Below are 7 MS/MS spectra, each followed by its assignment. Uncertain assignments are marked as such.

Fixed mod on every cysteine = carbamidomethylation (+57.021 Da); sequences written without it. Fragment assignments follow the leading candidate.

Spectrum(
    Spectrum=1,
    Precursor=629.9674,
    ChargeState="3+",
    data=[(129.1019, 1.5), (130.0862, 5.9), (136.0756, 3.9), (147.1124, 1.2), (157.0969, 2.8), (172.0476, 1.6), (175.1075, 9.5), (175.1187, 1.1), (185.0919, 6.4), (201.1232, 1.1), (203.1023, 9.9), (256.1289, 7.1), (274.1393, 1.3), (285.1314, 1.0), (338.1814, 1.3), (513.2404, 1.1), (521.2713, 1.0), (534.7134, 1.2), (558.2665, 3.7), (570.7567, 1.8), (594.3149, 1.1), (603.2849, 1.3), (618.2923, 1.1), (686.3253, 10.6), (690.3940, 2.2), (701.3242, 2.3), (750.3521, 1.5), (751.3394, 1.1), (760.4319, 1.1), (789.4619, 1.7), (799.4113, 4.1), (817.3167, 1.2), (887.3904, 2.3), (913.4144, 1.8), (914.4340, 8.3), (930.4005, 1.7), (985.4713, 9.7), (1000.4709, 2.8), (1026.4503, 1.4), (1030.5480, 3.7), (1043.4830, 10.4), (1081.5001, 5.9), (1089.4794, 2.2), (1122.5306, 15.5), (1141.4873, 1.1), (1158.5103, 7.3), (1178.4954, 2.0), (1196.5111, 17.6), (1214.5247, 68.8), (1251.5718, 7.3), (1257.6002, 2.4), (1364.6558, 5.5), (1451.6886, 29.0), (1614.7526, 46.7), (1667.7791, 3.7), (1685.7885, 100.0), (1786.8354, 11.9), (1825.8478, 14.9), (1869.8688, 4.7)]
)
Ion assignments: 175.1187: y1 +R, 338.1814: y2 +Y, 558.2665: y4 +GY, 686.3253: y6 +GA, 799.4113: y7 +L, 914.4340: y8 +D, 985.4713: y9 +A, 1122.5306: y10 +H, 1251.5718: y11 +E, 1364.6558: y12 +L, 1451.6886: y13 +S, 1614.7526: y14 +Y, 1685.7885: y15 +A, 1786.8354: y16 +T, 203.1023: b2 +TT, 274.1393: b3 +A, 1089.4794: b10, 1667.7791: y15-H2O, 185.0919: b2-H2O, 256.1289: b3-H2O, 175.1075: a2, 201.1232: internal SL, 136.0756: imm(Y)
Proposed sequence: TTAYSLEHADLGAGYYR [near certain, 99%]

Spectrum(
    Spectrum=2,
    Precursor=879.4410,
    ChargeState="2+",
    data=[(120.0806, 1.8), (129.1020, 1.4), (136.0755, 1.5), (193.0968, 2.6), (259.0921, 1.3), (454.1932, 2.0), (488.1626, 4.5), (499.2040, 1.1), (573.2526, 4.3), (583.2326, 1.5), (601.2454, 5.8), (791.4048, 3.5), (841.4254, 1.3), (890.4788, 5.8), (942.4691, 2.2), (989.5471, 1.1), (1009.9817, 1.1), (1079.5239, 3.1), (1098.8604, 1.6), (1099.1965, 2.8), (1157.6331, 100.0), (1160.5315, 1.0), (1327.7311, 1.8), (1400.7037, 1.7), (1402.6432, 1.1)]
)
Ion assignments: 791.4048: y7, 890.4788: y8 +V, 989.5471: y9 +V, 1157.6331: y11 +PA, 1327.7311: y13 +GI, 488.1626: b5, 601.2454: b6 +I, 583.2326: b6-H2O, 573.2526: a6, 259.0921: internal EE
Proposed sequence: GDEEGIPAVVIDMSGLR [very likely, 90%]

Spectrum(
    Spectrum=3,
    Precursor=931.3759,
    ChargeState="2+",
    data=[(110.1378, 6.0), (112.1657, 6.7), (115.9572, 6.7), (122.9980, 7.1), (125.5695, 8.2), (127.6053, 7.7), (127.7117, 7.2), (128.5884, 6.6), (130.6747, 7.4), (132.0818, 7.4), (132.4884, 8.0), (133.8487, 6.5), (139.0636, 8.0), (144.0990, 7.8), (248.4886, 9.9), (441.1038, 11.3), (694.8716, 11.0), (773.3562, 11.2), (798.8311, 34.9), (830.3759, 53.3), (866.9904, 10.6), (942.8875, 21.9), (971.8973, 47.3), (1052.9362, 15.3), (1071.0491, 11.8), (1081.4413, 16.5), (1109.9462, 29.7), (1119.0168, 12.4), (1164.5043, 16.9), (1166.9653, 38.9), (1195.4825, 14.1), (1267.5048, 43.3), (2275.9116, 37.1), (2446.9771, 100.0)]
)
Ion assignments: nothing assigned
Proposed sequence: unidentified

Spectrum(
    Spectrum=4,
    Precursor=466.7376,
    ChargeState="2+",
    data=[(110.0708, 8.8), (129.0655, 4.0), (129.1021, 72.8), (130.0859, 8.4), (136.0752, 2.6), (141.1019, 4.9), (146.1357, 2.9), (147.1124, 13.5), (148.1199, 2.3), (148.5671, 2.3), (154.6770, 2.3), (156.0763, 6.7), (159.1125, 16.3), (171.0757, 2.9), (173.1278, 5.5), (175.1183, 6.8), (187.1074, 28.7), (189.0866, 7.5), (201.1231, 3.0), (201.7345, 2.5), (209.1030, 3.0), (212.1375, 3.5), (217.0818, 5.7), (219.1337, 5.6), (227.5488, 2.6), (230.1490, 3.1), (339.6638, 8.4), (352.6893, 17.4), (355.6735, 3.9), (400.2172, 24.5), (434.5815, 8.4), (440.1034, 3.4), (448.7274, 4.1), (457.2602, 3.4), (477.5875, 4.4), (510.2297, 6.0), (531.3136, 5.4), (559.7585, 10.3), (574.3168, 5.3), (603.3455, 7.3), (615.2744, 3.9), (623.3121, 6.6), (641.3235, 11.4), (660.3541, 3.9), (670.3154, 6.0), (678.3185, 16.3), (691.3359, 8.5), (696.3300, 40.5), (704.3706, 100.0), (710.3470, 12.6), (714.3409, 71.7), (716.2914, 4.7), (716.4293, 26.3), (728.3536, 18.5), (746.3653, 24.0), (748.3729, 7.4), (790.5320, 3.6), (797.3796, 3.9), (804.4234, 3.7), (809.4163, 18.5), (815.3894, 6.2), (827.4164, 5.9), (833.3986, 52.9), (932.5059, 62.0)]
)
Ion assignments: nothing assigned
Proposed sequence: no confident match

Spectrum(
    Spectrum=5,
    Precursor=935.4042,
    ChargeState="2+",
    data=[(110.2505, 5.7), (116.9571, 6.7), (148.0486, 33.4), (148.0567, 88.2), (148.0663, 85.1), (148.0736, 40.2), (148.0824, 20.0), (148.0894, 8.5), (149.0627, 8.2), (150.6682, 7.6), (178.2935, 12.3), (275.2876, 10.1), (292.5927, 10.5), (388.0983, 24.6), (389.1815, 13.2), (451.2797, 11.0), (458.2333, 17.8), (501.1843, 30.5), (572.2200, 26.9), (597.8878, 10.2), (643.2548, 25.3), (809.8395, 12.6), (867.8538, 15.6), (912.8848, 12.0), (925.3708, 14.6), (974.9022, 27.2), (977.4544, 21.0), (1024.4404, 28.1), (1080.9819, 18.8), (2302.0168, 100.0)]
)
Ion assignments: nothing assigned
Proposed sequence: unknown

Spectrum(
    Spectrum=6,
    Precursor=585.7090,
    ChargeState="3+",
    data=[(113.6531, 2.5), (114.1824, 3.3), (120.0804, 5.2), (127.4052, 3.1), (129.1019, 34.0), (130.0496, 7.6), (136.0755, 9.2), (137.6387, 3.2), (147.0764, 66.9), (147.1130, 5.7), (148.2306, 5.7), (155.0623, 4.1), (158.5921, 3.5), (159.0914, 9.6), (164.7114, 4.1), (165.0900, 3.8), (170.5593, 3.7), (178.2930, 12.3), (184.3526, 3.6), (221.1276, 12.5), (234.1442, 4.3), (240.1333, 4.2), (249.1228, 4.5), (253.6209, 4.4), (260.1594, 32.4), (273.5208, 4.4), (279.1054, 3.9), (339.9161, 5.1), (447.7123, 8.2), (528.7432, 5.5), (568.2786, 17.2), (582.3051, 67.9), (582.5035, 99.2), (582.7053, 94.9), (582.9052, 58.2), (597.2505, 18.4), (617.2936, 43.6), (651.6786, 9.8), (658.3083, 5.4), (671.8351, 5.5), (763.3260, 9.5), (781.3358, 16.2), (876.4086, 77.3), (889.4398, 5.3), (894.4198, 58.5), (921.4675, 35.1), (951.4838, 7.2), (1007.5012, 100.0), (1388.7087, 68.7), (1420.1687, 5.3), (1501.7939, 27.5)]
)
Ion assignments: nothing assigned
Proposed sequence: none found

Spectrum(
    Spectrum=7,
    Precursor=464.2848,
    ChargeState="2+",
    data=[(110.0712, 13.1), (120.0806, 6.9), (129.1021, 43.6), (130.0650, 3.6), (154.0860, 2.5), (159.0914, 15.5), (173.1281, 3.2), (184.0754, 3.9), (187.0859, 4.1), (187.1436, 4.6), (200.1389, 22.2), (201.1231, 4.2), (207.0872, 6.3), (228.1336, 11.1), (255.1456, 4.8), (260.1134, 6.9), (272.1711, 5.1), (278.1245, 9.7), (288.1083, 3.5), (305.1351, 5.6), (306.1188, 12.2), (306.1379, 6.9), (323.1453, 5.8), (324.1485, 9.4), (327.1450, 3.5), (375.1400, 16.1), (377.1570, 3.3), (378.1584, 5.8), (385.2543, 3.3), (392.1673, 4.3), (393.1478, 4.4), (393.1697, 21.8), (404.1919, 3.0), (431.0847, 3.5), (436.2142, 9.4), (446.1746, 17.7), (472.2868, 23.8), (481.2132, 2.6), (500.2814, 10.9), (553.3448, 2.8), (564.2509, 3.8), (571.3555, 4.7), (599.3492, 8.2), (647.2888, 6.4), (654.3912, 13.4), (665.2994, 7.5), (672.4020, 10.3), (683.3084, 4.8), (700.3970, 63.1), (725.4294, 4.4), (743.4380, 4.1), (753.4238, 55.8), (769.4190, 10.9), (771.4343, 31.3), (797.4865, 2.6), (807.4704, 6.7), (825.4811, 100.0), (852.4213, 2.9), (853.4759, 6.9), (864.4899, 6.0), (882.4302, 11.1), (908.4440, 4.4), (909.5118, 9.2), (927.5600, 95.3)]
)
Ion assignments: nothing assigned
Proposed sequence: no confident match

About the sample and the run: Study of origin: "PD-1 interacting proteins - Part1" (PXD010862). Origin (species): Mus musculus. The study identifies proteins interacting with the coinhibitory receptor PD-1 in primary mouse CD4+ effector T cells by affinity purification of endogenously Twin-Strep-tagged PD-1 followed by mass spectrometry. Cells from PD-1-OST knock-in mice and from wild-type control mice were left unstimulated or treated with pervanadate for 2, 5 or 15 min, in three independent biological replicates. Proteins were cut into peptides with trypsin. The mass spectrometer used for acquisition was Orbitrap Fusion Lumos. Fragments with a clear isotope pattern were recalculated as singly charged ions.